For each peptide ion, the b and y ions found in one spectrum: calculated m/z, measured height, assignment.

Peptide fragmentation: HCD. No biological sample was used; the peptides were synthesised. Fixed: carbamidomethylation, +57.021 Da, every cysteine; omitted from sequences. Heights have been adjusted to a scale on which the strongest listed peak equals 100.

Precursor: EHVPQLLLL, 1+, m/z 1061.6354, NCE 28
267.1088	12	b2
366.1772	30	b3
471.3541	2	y4
591.2885	5	b5
696.4655	100	y6
704.3726	21	b6
795.5339	11	y7
817.4567	34	b7
930.5407	33	b8

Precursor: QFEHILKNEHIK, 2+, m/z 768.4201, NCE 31
147.1128	6	y1
260.1969	10	y2
276.1343	6	b2
397.2558	10	y3
405.1768	5	b3
526.2984	4	y4
542.2358	7	b4
566.3353	14	y9++
638.8253	8	b10++
640.3413	9	y5
655.3198	7	b5
695.3673	12	b11++
704.3908	7	y11++
768.4363	100	y6
881.5203	30	y7
896.4988	1	b7
994.6044	12	y8
1131.6633	8	y9
1139.5844	3	b9
1260.7059	6	y10
1276.6433	2	b10

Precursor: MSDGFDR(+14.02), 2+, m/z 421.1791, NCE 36
189.1346	100	y1
219.0798	8	b2
304.1616	9	y2
451.2299	8	y3
508.2514	87	y4
623.2784	35	y5
710.3104	54	y6

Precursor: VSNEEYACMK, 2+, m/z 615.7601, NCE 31
147.1128	13	y1
187.1077	38	b2
278.1533	23	y2
301.1506	8	b3
336.6458	2	y5++
430.1932	9	b4
438.1839	56	y3
509.2210	72	y4
522.7099	6	y8++
559.2358	2	b5
566.2259	2	y9++
672.2844	100	y5
801.3270	98	y6
930.3696	62	y7
1044.4125	75	y8
1131.4446	91	y9

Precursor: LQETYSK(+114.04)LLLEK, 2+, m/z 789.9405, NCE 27
147.1128	19	y1
242.1499	72	b2
276.1554	20	y2
371.1925	22	b3
389.2395	24	y3
472.2402	11	b4
502.3235	20	y4
615.4076	7	y5
635.3035	5	b5
669.3692	14	y10++
733.3985	24	y11++
857.5455	13	y6
944.5775	49	y7
1077.5575	7	b8
1107.6409	39	y8
1190.6416	12	b9
1208.6885	53	y9
1337.7311	100	y10

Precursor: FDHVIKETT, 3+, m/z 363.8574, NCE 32
120.0655	74	y1
221.1132	21	y2
345.7053	8	y6++
400.1616	100	b3
414.2347	10	y7++
471.7482	20	y8++
478.2508	42	y4
499.2299	37	b4
591.3348	29	y5
612.3140	16	b5
690.4033	11	y6

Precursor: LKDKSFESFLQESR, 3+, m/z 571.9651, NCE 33
175.1190	9	y1
242.1863	7	b2
260.1297	3	y4++
262.1510	33	y2
316.6718	8	y5++
357.2133	3	b3
360.2080	1	b6++
390.2060	2	y6++
391.1936	35	y3
424.7292	4	b7++
468.2453	5	b8++
485.3082	2	b4
519.2521	100	y4
541.7795	7	b9++
598.3215	3	b10++
615.2935	3	y10++
632.3362	66	y5
679.3409	3	y11++
719.4086	3	b6
736.8544	10	y12++
779.4046	16	y6
800.9019	10	y13++
848.4512	7	b7
866.4366	20	y7
935.4833	9	b8
995.4792	6	y8
1082.5516	12	b9
1142.5476	3	y9
1195.6357	2	b10
1229.5797	5	y10

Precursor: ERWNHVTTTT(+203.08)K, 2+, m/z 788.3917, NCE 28
147.1128	29	y1
286.1510	20	b2
563.2755	25	b9++
586.2732	20	b4
723.3322	59	b5
754.3829	16	y5
822.4006	100	b6
923.4482	48	b7
1024.4958	21	b8
1125.5436	24	b9

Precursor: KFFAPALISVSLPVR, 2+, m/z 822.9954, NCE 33
175.1190	8	y1
276.1707	10	b2
371.2401	8	y3
423.2391	9	b3
484.3242	3	y4
494.2762	31	b4
571.3562	7	y5
576.3610	5	y11++
591.3289	1	b5
662.3661	2	b6
670.4246	4	y6
757.4567	22	y7
775.4501	3	b7
870.5407	18	y8
888.5342	2	b8
983.6248	8	y9
1054.6619	8	y10
1151.7147	100	y11
1222.7518	22	y12
1369.8202	17	y13
1516.8887	2	y14

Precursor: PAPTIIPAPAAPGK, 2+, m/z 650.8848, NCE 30
147.1128	1	y1
169.0972	20	b2
266.1499	2	b3
354.7056	2	y8++
367.1976	9	b4
372.2242	3	y4
480.2816	19	b5
540.3140	19	y6
566.8398	42	y12++
593.3657	32	b6
602.3585	4	y13++
611.3511	3	y7
708.4039	100	y8
761.4556	6	b8
821.4880	26	y9
934.5720	7	y10
1035.6198	5	y11
1132.6725	17	y12
1203.7096	2	y13